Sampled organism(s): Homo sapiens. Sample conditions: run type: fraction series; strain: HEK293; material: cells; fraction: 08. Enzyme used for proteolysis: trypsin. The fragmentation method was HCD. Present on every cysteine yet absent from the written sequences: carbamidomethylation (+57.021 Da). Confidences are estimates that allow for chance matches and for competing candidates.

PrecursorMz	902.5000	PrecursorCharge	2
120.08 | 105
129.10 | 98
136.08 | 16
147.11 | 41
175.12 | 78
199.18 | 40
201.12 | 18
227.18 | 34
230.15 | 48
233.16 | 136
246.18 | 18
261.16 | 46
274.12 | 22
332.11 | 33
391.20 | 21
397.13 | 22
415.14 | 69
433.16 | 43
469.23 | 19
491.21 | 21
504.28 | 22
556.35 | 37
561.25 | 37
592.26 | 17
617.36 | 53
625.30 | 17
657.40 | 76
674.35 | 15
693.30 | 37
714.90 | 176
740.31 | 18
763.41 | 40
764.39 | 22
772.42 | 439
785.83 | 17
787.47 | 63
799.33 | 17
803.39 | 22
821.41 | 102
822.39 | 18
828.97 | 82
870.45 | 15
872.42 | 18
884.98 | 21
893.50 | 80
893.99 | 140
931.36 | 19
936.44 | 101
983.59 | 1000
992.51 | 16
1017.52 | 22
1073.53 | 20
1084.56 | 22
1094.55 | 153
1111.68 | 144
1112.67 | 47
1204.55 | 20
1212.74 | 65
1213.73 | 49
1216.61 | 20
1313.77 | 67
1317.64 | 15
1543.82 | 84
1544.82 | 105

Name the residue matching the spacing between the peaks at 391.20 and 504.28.
For a gap of 113.08, the match is leucine or isoleucine (L/I), with residue mass 113.08.

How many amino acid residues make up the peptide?
Number of residues: 16.

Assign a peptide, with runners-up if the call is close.
FLN(+0.98)DTTKPVGLLLSER 99%

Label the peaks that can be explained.
120.08 (immonium F); 175.12 (y1); 199.18 (int(LL-CO)); 201.12 (int(LS)); 227.18 (int(LL)); 230.15 (int(TK)); 233.16 (a2); 261.16 (b2); 332.11 (int(N(+0.98)DT)); 391.20 (y3); 433.16 (int(N(+0.98)DTT)); 491.21 (b4); 504.28 (y4); 556.35 (y10 2+); 592.26 (b5); 617.36 (y5); 657.40 (y12 2+); 693.30 (b6); 714.90 (y13 2+); 763.41 (y14-H2O 2+); 772.42 (y14 2+); 787.47 (y7); 803.39 (b7-H2O); 821.41 (b7); 828.97 (y15 2+); 893.50 (precursor-H2O 2+); 893.99 (precursor-NH3 2+); 983.59 (y9); 1017.52 (b9); 1111.68 (y10); 1212.74 (y11); 1313.77 (y12); 1543.82 (y14); 1544.82 (y14 13C)